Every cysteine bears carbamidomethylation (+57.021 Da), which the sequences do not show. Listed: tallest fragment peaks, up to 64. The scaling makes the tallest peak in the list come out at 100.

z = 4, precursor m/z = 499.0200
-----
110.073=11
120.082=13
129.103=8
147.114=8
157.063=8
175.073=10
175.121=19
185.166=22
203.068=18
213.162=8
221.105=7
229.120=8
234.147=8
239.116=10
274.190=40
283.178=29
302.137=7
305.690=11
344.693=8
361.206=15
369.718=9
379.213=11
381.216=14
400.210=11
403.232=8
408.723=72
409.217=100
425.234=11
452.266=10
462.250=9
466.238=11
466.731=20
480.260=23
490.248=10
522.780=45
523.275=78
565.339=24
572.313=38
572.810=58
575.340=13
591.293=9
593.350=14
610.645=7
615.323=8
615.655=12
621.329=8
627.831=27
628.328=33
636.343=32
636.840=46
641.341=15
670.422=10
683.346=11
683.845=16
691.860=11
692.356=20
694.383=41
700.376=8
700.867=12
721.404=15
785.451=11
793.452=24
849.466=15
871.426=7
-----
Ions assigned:
* 175.121 = y1 +R
* 274.190 = y2 +V
* 403.232 = y3 +E
* 344.693 = y5(2+) +RE
* 409.217 = y6(2+) +Q[Deamidated]
* 466.731 = y7(2+) +D
* 523.275 = y8(2+) +L
* 572.810 = y9(2+) +V
* 636.840 = y10(2+) +Q
* 700.867 = y11(2+) +Q
* 379.213 = b3 +LQH
* 480.260 = b4 +T
* 593.350 = b5 +L
* 721.404 = b6 +Q
* 361.206 = b6(2+)
* 849.466 = b7 +Q
* 425.234 = b7(2+)
* 400.210 = y6-H2O(2+)
* 627.831 = y10-H2O(2+)
* 628.328 = y10-NH3(2+)
* 691.860 = y11-H2O(2+)
* 692.356 = y11-NH3(2+)
* 462.250 = b4-H2O
* 575.340 = b5-H2O
* 452.266 = a4
* 185.166 = int(VL-CO)
* 213.162 = int(VL)
* 221.105 = int(HT-H2O)
* 229.120 = int(LD)
* 239.116 = int(HT)
* 110.073 = H immonium
Suggested sequence: LQHTLQQVLDQ[Deamidated]REEVR [probable]
Monoisotopic mass: 1992.0389 Da | Explained intensity: 55% | Backbone bonds with an ion: 12 of 15 | Protein: DNA fragmentation factor subunit alpha (DFFA, O00273) | Neutral mass: 1992.051 Da | Residues the ladder does not order: L1-H3, R12-E13

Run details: The biological source of the sample is Homo sapiens. The protease used was trypsin. How were the ions fragmented? By HCD.